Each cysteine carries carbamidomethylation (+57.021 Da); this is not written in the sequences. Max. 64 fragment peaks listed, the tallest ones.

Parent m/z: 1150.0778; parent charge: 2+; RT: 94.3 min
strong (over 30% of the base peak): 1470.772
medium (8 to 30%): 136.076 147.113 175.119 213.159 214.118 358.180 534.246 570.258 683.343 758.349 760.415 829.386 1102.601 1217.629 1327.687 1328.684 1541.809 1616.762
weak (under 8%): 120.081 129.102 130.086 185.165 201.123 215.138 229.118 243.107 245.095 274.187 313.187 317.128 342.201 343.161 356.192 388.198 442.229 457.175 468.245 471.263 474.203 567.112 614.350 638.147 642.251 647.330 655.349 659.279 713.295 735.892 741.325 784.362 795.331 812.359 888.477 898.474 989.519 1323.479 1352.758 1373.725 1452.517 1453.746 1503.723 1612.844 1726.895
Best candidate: VNVEMNAAPGVDLTQLLNNMR
Assignment confidence: 99%
Elemental formula: C96H163N29O32S2
Monoisotopic mass: 2298.1460 Da
Precursor error: -2.2 ppm
Share of listed intensity explained: 57%
Peaks accounted for: 175.119: y1, 534.246: y4, 647.330: y5, 760.415: y6, 888.477: y7, 989.519: y8, 1102.601: y9, 1217.629: y10, 1373.725: y12, 1470.772: y13, 735.892: y13++, 1541.809: y14, 1612.844: y15, 1726.895: y16, 214.118: b2, 313.187: b3, 442.229: b4, 758.349: b7, 829.386: b8, 1453.746: y13-NH3, 741.325: b7-NH3, 812.359: b8-NH3, 201.123: int. VE-CO, 215.138: int. LT, 229.118: int. VE, 317.128: int. MNA, 343.161: int. NVE, 474.203: int. NVEM

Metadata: Sample source (organism): Homo sapiens. The sample: material: saliva; clinical group: healthy; fraction: 6. Tandem mass spectra were obtained by HCD.